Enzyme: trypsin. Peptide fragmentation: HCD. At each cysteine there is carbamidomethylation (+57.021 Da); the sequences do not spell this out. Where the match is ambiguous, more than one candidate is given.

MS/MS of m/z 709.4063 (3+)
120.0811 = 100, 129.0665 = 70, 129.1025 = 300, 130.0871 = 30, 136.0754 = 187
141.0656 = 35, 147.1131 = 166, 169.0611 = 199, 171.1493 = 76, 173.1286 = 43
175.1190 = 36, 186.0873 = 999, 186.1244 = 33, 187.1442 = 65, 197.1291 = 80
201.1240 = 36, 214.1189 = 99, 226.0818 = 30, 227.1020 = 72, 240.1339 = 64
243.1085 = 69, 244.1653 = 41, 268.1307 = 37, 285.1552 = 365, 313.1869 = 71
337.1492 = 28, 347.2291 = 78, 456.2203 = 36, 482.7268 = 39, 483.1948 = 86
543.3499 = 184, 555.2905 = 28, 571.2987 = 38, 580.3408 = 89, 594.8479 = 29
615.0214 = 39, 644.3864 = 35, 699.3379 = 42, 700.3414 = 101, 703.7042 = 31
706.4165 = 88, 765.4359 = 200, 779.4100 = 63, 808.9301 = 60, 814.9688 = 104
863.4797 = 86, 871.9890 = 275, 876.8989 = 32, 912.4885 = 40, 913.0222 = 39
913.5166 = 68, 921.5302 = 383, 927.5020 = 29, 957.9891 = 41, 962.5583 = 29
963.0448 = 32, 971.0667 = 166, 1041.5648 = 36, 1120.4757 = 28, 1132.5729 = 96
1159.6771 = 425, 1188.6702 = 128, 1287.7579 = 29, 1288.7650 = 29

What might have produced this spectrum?
GQVVNVNQKPEVKYPVTVK [confident, 99%]

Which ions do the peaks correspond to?
147.1131 is y1+, 347.2291 is y3+, 543.3499 is y5+, 706.4165 is y6+, 1159.6771 is y10+, 580.3408 is y10++, 1287.7579 is y11+, 644.3864 is y11++, 765.4359 is y13++, 814.9688 is y14++, 871.9890 is y15++, 921.5302 is y16++, 971.0667 is y17++, 186.0873 is b2+, 285.1552 is b3+, 129.1025 is y1-H2O+, 130.0871 is y1-NH3+, 863.4797 is y15-NH3++, 913.0222 is y16-NH3++, 962.5583 is y17-NH3++, 169.0611 is b2-NH3+, 268.1307 is b3-NH3+, 173.1286 is int(VT-CO), 186.1244 is int(VN-CO), 197.1291 is int(PV), 201.1240 is int(VT), 214.1189 is int(VN), 227.1020 is int(PE), 243.1085 is int(NQ), 313.1869 is int(VVN), 456.2203 is int(NVNQ), 136.0754 is imm. Y, 913.5166 is y16-NH3++ isotope, 1288.7650 is y11+ isotope

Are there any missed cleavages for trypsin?
It contains 1, located after K13.

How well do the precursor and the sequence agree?
Error in ppm: +3.5 (calculated m/z 709.4038).

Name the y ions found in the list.
y1, y3, y5, y6, y10, y11, y13, y14, y15, y16 and y17.